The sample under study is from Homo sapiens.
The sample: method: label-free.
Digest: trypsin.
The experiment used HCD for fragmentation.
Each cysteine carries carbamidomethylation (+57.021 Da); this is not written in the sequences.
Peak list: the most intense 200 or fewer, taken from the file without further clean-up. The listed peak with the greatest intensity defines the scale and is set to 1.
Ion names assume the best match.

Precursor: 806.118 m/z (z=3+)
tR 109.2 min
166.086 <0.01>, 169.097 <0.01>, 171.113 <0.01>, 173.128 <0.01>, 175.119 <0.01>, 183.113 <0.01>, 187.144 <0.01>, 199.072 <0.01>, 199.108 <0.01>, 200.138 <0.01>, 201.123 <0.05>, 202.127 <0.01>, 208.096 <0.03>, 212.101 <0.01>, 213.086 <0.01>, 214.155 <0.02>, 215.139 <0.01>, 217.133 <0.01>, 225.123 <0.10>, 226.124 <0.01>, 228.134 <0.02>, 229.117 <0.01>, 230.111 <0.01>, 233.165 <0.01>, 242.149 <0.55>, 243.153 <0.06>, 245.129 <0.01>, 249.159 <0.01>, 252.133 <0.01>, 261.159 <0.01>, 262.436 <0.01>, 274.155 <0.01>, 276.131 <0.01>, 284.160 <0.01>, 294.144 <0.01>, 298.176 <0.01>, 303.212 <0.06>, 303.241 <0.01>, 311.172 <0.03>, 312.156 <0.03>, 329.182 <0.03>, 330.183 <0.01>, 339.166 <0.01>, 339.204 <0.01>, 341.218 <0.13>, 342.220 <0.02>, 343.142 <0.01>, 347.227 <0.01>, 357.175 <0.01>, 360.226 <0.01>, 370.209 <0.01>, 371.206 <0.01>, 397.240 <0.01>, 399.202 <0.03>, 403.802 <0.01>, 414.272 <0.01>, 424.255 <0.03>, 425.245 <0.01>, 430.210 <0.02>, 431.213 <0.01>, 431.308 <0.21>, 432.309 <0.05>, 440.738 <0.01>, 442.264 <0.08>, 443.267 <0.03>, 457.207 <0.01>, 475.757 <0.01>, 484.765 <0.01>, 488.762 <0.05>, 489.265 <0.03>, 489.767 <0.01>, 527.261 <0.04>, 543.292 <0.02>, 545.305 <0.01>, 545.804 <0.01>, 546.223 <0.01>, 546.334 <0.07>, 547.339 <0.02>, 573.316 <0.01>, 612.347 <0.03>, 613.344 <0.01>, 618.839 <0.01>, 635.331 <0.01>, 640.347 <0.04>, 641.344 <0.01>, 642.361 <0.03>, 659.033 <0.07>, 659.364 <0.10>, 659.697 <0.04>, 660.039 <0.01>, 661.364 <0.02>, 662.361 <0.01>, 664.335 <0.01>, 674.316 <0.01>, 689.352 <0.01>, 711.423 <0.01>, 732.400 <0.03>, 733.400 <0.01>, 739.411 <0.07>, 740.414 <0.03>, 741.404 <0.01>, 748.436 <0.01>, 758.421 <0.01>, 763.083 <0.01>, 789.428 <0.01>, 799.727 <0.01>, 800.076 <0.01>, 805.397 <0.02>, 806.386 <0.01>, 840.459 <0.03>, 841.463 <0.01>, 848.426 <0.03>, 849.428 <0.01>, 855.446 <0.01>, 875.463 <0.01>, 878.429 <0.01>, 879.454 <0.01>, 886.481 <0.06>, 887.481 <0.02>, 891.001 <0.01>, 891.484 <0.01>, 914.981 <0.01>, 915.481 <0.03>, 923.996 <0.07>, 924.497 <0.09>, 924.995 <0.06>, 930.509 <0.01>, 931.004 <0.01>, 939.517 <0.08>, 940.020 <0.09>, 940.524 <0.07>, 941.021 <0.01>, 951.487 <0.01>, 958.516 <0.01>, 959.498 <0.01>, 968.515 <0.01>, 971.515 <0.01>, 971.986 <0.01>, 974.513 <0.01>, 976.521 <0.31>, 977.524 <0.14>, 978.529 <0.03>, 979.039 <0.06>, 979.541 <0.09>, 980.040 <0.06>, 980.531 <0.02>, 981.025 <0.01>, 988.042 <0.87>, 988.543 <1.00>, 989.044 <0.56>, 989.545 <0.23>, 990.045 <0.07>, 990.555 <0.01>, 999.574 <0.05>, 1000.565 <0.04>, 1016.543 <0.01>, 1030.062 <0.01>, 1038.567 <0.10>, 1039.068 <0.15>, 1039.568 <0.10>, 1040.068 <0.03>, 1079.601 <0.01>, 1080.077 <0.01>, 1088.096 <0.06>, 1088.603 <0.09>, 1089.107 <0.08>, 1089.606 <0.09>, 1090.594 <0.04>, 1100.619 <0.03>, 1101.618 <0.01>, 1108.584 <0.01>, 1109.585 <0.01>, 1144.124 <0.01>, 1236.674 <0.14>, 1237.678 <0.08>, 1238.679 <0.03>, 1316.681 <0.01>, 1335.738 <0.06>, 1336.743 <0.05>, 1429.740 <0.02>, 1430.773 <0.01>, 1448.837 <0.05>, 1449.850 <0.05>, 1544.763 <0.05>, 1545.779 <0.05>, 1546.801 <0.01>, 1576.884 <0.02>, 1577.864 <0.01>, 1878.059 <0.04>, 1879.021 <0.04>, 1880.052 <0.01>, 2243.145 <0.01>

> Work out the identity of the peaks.
y2 303.21, y3 431.31, y4 546.33, y5 661.36, y6 732.40, y8 976.52, y8^2+ 488.76, y9^2+ 545.31, y10 1236.67, y10^2+ 618.84, y11 1335.74, y12 1448.84, y13 1576.88, y16^2+ 939.52, y17^2+ 988.04, y18^2+ 1038.57, y19^2+ 1088.10, b2 242.15, b3 341.22, b4 442.26, b8 840.46, b9 968.52, y8-18 958.52, y8-17 959.50, y11-18^2+ 659.36, y16-18^2+ 930.51, y16-17^2+ 931.00, y17-18^2+ 979.04, y18-17^2+ 1030.06, b2-17 225.12, b4-18 424.26, b9-17 951.49, a2 214.16, a4 414.27, a9 940.52, int. TP-28 171.11, int. VT-28 173.13, int. VT-18 183.11, int. TP 199.11, int. QV-28 200.14, int. VT 201.12, int. PF-28 217.13, int. QV 228.13, int. FL-28 233.17, int. PF 245.13, int. PPG 252.13, int. FL 261.16, int. VTP 298.18, int. QVT-18 311.17, int. QVT 329.18, int. LVF 360.23, int. PPGF 399.20, int. PGFQ 430.21, int. PPGFQ 527.26, int. PGFQL 543.29, int. PPGFQL 640.35, int. PGFQLV 642.36, int. PFADDK 674.32, int. VT 13C 202.13, b2-17 13C 226.12, b2 13C 243.15, int. QVT 13C 330.18, b3 13C 342.22, int. PGFQ 13C 431.21, y3 13C 432.31, b4 13C 443.27, y8^2+ 13C 489.27, y8^2+ 13C2 489.77, y9^2+ 13C 545.80, y4 13C 547.34, y6 13C 733.40, b8 13C 841.46, y16^2+ 13C 940.02, y8 13C 977.52, y8 13C2 978.53, y17-18^2+ 13C 979.54, y17-18^2+ 13C2 980.04, y17^2+ 13C 988.54, y17^2+ 13C2 989.04, y17^2+ 13C3 989.55, y18^2+ 13C 1039.07, y18^2+ 13C2 1039.57, y18^2+ 13C3 1040.07, y19^2+ 13C 1088.60, y19^2+ 13C2 1089.11, y19^2+ 13C3 1089.61, y10 13C 1237.68, y10 13C2 1238.68, y11 13C 1336.74, y12 13C 1449.85

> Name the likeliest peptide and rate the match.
{"IQVTPPGFQLVFLPFADDKRK": "99%"}

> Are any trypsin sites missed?
2, after K19 and R20.

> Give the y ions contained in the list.
y2, y3, y4, y5, y6, y8, y9, y10, y11, y12, y13, y16, y17, y18 and y19.

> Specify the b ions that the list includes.
b2, b3, b4, b8 and b9.